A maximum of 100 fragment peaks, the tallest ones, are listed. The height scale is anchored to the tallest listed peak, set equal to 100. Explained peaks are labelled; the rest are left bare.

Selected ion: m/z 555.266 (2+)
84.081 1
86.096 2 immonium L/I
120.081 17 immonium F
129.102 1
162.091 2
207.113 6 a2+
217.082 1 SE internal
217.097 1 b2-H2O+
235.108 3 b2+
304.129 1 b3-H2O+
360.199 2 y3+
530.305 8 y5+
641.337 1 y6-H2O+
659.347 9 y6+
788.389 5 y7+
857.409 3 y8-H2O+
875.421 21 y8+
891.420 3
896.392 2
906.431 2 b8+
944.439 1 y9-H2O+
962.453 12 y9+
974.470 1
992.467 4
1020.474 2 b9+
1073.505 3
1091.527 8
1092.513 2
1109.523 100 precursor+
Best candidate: FSSEEGLRNA
Estimated probability: 0.99
Mods: none
Molecular formula: C46H72N14O18
Calculated monoisotopic mass: 1108.5149 Da
Matched intensity: 88%
Cleavages seen: 8 of 9

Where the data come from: Origin (species): Homo sapiens. Enzyme: none (no digestion step). Data were collected on Orbitrap Fusion.